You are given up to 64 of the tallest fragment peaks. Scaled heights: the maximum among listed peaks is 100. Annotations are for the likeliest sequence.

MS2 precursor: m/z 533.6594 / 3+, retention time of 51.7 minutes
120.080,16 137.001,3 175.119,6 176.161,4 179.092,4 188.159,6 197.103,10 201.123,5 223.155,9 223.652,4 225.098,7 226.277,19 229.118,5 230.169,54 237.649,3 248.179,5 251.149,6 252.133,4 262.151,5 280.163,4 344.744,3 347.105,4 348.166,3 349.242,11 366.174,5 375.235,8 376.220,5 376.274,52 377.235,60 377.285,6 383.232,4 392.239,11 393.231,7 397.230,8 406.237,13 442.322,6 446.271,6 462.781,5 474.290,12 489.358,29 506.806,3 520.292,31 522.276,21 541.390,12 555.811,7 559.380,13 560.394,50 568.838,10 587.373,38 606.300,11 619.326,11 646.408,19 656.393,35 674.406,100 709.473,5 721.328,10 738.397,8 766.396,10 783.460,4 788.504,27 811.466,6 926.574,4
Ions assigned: 376.27: y1+ | 489.36: y2+ | 560.39: y3+ | 788.50: y5+ | 506.81: y7++ | 377.24: b1+ | 474.29: b2+ | 587.37: b3+ | 674.41: b4+ | 811.47: b5+ | 406.24: b5++ | 462.78: b6++ | 520.29: b7++ | 555.81: b8++ | 656.39: b4-H2O+ | 397.23: b5-H2O++ | 349.24: a1+ | 559.38: a3+ | 646.41: a4+ | 197.10: internal-SH-CO | 201.12: internal-LS | 223.16: internal-HL-CO | 225.10: internal-SH | 229.12: internal-LD | 251.15: internal-HL | 366.17: internal-HLD | 120.08: immonium F | 230.17: cleaved tag
What it could be:
  [+229.1629]-FPLSHLDALK[+229.1629] | confident
Modifications: a TMT 6/10/11-plex tag on the N-terminus and a TMT 6/10/11-plex tag on K10; Calculated monoisotopic mass: 1597.9598 Da; Precursor error: -2.1 ppm; Protein: Ribosomal oxygenase 2 (RIOX2, Q8IUF8); Species: Homo sapiens; Residues the ladder does not order: none

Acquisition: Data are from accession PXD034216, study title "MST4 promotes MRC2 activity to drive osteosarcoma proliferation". Taxon: Homo sapiens. Sample conditions: strain: SaOS-2; material: osteosarcoma cells; tmt mix: MST4 overexpression and empty vector control, three replicates each. Enzyme: trypsin. The mass spectrometer used was Orbitrap Fusion, with HCD as the fragmentation method.